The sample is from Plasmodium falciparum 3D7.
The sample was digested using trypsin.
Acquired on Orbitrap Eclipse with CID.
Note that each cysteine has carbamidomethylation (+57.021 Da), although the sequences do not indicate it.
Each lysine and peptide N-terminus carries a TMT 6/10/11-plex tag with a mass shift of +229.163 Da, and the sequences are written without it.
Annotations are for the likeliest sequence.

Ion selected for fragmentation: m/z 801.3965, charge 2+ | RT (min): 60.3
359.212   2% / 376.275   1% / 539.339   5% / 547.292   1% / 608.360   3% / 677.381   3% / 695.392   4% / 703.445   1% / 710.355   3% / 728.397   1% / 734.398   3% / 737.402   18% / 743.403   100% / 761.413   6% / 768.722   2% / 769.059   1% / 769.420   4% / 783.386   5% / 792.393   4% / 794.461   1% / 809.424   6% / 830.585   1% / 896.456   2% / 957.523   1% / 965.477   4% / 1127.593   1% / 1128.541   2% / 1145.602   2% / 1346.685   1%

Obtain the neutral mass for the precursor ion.
1600.778 Da, found by subtracting 1.00728 from the m/z and multiplying the difference by 2.

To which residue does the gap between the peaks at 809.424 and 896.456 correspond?
Taking the difference yields 87.032, in agreement with serine (S), residue mass 87.032.

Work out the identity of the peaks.
376.275 y1, 539.339 y2, 359.212 b1, 547.292 b3, 710.355 b4, 809.424 b5, 896.456 b6, 608.360 y3-H3PO4, 695.392 y4-H3PO4, 794.461 y5-H3PO4, 957.523 y6-H3PO4, 1145.602 y8-H3PO4, 965.477 b7-H3PO4, 1128.541 b8-H3PO4, 792.393 prec-H2O++

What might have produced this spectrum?
ESTYVSS(+79.97)YK (98%)